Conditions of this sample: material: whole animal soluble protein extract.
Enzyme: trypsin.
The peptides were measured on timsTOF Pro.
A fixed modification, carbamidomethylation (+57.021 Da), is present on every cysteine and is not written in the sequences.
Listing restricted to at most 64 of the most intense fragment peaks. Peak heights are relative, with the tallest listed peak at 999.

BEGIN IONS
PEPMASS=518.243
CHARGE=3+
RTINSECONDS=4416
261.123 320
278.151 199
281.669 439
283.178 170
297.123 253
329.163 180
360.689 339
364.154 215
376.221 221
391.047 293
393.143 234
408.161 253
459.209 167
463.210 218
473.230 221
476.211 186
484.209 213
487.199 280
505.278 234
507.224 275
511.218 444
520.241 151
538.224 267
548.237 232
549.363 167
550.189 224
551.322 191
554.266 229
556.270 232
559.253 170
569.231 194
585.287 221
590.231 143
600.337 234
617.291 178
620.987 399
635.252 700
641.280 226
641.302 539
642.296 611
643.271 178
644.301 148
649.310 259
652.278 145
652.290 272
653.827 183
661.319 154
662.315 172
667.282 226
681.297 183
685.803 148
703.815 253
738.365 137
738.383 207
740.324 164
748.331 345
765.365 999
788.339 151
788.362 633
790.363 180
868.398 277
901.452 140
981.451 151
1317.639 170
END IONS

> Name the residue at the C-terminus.
Lysine, symbol K.

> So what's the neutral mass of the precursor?
1551.707 Da, the result of (m/z minus 1.00728) times 3.

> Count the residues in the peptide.
Number of residues: 12.

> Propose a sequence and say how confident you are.
KMDYNLFSEFMK
Confidence: secure, 99%

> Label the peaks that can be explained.
y_2	278.15
y_4	554.27
y_5	641.30
y_6	788.36
y_7	901.45
b_4	538.22
b_5	652.28
b_6	765.37
b_11^2	703.82
y_2-NH3	261.12
b_5-NH3	635.25
b_6-NH3	748.33
b_8-H2O	981.45
internal FSE	364.15
internal DYN	393.14
internal EFM	408.16
internal FSEF	511.22

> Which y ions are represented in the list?
y2, y4, y5, y6 and y7.